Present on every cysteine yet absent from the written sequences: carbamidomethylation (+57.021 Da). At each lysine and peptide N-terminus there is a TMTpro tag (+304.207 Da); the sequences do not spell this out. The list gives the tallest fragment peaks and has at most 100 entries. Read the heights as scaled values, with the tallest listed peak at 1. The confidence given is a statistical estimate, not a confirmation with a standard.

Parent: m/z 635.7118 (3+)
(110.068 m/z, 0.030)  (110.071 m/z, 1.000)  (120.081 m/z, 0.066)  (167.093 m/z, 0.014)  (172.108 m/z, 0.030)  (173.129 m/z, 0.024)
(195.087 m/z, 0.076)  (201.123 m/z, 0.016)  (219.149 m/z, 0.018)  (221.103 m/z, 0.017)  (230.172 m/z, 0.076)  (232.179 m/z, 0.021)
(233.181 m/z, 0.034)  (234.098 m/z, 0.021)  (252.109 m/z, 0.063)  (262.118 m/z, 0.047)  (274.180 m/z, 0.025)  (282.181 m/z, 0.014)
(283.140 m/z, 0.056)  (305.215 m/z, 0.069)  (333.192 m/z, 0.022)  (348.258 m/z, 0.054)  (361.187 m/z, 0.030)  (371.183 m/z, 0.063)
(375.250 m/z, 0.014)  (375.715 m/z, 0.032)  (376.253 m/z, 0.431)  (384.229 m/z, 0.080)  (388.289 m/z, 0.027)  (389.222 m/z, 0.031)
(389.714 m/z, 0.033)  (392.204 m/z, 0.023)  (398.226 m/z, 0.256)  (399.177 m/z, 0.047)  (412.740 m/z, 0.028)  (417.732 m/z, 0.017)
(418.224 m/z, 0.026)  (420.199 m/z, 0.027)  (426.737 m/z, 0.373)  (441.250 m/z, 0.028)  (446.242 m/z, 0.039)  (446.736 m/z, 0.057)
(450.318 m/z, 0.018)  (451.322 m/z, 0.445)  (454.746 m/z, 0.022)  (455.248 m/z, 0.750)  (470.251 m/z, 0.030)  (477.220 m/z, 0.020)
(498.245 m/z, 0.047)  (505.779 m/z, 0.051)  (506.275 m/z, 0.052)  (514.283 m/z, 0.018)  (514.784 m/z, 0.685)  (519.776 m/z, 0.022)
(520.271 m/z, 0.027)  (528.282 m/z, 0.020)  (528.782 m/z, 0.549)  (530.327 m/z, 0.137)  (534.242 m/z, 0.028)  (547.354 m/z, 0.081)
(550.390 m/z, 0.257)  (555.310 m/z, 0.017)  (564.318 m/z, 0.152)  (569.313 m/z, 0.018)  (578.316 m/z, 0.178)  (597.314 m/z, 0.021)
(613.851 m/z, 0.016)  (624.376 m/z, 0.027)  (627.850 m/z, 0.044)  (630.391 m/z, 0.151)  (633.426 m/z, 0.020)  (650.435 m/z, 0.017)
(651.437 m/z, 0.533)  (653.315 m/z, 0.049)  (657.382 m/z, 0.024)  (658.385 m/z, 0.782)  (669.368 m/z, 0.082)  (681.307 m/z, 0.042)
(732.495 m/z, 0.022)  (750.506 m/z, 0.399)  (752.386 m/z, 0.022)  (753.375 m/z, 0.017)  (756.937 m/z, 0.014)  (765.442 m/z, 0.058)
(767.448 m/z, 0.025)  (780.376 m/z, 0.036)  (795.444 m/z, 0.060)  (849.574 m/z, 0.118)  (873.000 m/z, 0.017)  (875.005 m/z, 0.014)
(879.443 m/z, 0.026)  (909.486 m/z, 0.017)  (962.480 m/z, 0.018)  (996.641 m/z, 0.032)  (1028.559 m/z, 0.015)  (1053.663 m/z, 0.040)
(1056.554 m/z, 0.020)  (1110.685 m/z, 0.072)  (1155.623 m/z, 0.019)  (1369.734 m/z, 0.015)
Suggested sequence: APGQHGGFVVTVK (99%)
Modifications: only the fixed ones
Elemental formula: C75[13C]14H143N19[15N]4O22
Precursor error: +0.3 ppm
Bond coverage: 11 of 12
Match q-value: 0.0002
Protein match: SWI/SNF-related matrix-associated actin-dependent regulator of chromatin subfamily E member 1-related (HMG20B, Q9P0W2)
Location: 19-31
Observed mass: 1904.114 Da
Residues the ladder does not order: P2-G3
Interpreted peaks:
110.071  immonium H
120.081  immonium F
167.093  internal HG-CO
173.129  internal VT-CO
195.087  internal HG
201.123  internal VT
252.109  internal HGG
262.118  internal GGF
283.140  internal PGQ
305.215  whole tag
348.258  a1
361.187  internal GGFV
376.253  b1
389.222  b5-H2O(2+)
389.714  b5-NH3(2+)
398.226  b5(2+)
399.177  internal HGGF
417.732  b6-H2O(2+)
418.224  b6-NH3(2+)
420.199  internal PGQH
426.737  b6(2+)
446.242  b7-H2O(2+)
446.736  b7-NH3(2+)
451.322  y1
455.248  b7(2+)
477.220  internal PGQHG
519.776  b8-H2O(2+)
520.271  b8-NH3(2+)
528.782  b8(2+)
530.327  b3
534.242  internal PGQHGG
550.390  y2
569.313  b9-H2O(2+)
578.316  b9(2+)
624.376  y9(2+)
627.850  b10(2+)
630.391  a4
633.426  y3-H2O
651.437  y3
658.385  b4
669.368  b11-H2O(2+)
732.495  y4-H2O
750.506  y4
765.442  y12(2+)
767.448  a5
795.444  b5
849.574  y5
909.486  b7
996.641  y6
1028.559  a8
1053.663  y7
1056.554  b8
1110.685  y8
1155.623  b9

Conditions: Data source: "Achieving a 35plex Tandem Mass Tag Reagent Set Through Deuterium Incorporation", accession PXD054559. The specimen is from Homo sapiens. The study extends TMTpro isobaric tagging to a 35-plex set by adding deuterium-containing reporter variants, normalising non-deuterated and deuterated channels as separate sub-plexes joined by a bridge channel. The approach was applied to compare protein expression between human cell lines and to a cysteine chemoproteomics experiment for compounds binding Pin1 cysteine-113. Conditions of this sample: material: cells. The sample was digested using trypsin. For these spectra the fragmentation method was HCD.